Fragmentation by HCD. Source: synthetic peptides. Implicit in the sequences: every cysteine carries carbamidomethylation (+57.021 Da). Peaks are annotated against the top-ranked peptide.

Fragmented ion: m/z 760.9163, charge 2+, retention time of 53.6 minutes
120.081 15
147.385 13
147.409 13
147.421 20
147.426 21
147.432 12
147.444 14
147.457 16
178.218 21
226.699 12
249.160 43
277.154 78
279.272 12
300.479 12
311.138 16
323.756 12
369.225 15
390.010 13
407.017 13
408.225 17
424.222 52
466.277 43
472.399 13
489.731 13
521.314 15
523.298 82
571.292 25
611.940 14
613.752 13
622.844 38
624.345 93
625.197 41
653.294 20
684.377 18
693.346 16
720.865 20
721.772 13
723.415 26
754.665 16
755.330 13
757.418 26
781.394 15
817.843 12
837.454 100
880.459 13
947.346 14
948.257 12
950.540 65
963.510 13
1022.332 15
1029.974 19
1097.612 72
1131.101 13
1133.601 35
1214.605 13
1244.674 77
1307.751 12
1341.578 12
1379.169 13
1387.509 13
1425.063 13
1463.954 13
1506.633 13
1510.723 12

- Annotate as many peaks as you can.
  369.225 = y3 +PPR, 466.277 = y4 +P, 523.298 = y5 +G, 624.345 = y6 +T, 723.415 = y7 +V, 837.454 = y8 +N, 950.540 = y9 +L, 1097.612 = y10 +F, 1244.674 = y11 +F, 622.844 = y11 2+, 277.154 = b2 +LY, 424.222 = b3 +F, 571.292 = b4 +F, 684.377 = b5 +L, 781.394 = b6-NH3, 880.459 = b7-NH3, 249.160 = a2, 311.138 = internal YF, 408.225 = internal FFL, 120.081 = F immonium

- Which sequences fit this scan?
  - LYFFLNVTGPPPR [very strong, 99%]

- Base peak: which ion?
  For m/z 837.454, the assignment is y8: the last 8 residues (NVTGPPPR), charge 1+.

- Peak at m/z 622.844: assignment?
  Peak m/z 622.844 -> y11 2+: the last 11 residues (FFLNVTGPPPR), charge 2+.

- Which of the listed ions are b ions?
  b2, b3, b4 and b5.

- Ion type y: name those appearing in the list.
  y3, y4, y5, y6, y7, y8, y9, y10 and y11.